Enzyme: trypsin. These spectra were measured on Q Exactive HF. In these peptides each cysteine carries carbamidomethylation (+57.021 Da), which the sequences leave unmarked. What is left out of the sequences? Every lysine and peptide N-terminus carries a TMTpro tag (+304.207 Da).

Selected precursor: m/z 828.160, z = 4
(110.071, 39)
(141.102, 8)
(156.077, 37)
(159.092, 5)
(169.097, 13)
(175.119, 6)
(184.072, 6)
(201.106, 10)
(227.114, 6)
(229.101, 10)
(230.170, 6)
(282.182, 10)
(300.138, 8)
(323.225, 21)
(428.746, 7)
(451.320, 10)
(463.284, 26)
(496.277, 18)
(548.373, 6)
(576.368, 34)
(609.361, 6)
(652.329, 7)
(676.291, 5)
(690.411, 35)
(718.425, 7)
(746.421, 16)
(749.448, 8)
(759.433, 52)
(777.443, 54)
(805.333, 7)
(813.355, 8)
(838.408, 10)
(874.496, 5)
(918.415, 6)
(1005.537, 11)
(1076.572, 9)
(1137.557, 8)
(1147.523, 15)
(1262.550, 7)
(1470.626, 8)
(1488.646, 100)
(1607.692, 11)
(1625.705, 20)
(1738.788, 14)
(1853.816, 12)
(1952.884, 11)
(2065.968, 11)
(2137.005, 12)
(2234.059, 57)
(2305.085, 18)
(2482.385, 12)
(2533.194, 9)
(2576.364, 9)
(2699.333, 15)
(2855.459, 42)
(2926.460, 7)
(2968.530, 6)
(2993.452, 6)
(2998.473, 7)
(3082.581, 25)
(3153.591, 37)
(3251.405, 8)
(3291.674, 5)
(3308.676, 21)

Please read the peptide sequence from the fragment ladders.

Precursor m/z 828.160 at 4+ works out to 3308.611 Da neutral mass.

y series, read from the C-terminus, beginning at water plus a proton (19.018):
y1 175.119: +156.101 = R
y(n) 676.291: +501.172 = a gap (residues unknown)
y(n) 805.333: +129.042 = E
y(n) 918.415: +113.082 = L/I
y(n) 1147.523: +229.108 = perhaps Q + T (order unknown)
y(n) 1262.550: +115.027 = D
y(n) 1488.646: +226.096 = perhaps E + P (order unknown)
y(n) 1625.705: +137.059 = H
y(n) 1738.788: +113.083 = L/I
y(n) 1853.816: +115.028 = D
y(n) 1952.884: +99.068 = V
y(n) 2065.968: +113.084 = L/I
y(n) 2137.005: +71.037 = A
y(n) 2234.059: +97.054 = P
y(n) 2305.085: +71.026 = A
y(n) 2533.194: +228.109 = perhaps D + L/I, or E + V, or M + P (order unknown)
Delta mass, final y ion to intact peptide (MH+): 776.42 = a gap (residues unknown)

Beginning at a proton (1.007), read the b ions from the N-terminus:
b2 463.284: +462.277 = perhaps A + S, or G + T, after taking off the terminal +304.21 (order unknown)
b3 576.368: +113.084 = L/I
b4 690.411: +114.043 = N
b5 777.443: +87.032 = S
b6 874.496: +97.053 = P
b7 1005.537: +131.041 = M
b8 1076.572: +71.035 = A

Putting the steps together: <gap 462.277>LNSPMAPALVDLH<gap 226.096>D<gap 229.108>LE<gap 501.172>R. This is not a full sequence. Each L may be isoleucine.

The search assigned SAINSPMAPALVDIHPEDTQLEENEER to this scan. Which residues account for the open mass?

462.277 = [TMTpro]-SA (calculated 462.276)
226.096 = PE (calculated 226.095)
229.108 = TQ (calculated 229.106)
501.172 = ENEE (calculated 501.171)
Its calculated mass is 3308.616 Da, and the precursor gives 3308.611.

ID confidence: near certain, 99%
Matched peaks:
imm H	110.071
int. AP-CO	141.102
int. AP	169.097
y1	175.119
int. PM-CO	201.106
int. PM	229.101
int. PAL	282.182
int. PMA	300.138
b2	463.284
int. PALVD	496.277
a3	548.373
b3	576.368
int. PALVDI	609.361
y5	676.291
b4	690.411
a5	749.448
b5-H2O	759.433
b5	777.443
y6	805.333
y13 2+	813.355
b6	874.496
y7	918.415
b7	1005.537
b8	1076.572
y9	1147.523
y10	1262.550
y12-H2O	1470.626
y12	1488.646
y13-H2O	1607.692
y13	1625.705
y14	1738.788
y15	1853.816
y16	1952.884
y17	2065.968
y18	2137.005
y19	2234.059
y20	2305.085
y22	2533.194